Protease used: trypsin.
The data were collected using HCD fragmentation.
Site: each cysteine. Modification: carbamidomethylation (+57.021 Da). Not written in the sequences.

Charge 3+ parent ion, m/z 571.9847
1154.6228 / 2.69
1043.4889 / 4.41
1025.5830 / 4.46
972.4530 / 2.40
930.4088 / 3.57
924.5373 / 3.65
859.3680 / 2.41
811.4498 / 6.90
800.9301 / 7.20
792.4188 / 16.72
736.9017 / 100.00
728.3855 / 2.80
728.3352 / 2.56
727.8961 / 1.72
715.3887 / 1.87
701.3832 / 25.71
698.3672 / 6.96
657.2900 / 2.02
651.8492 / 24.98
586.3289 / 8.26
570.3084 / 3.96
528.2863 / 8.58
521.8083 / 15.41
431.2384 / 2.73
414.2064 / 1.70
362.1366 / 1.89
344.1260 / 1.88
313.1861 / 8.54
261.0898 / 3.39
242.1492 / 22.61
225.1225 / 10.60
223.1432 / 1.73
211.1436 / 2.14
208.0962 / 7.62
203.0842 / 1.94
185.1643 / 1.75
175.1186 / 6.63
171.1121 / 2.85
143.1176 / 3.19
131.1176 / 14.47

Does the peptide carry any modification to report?
None.

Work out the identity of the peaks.
175.1186 (y1), 431.2384 (y3), 715.3887 (y5), 521.8083 (y8 2+), 586.3289 (y9 2+), 651.8492 (y10 2+), 701.3832 (y11 2+), 736.9017 (y12 2+), 800.9301 (y13 2+), 242.1492 (b2), 313.1861 (b3), 414.2064 (y3-NH3), 570.3084 (y4-NH3), 698.3672 (y5-NH3), 811.4498 (y6-NH3), 924.5373 (y7-NH3), 1025.5830 (y8-NH3), 1154.6228 (y9-NH3), 727.8961 (y12-H2O 2+), 728.3855 (y12-NH3 2+), 792.4188 (y13-NH3 2+), 225.1225 (b2-NH3), 143.1176 (internal AV-CO), 171.1121 (internal AV), 261.0898 (internal ME), 344.1260 (internal MET-H2O), 362.1366 (internal MET)

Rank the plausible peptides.
LQAVMETLLQRQQR
Confidence: confident, 99%

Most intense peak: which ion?
The peak at m/z 736.9017 belongs to y12 2+, i.e. the last 12 residues (AVMETLLQRQQR), charge 2+.

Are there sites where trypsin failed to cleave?
1, namely after R11.

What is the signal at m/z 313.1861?
m/z 313.1861 is labelled b3, which refers to the first 3 residues (LQA), charge 1+.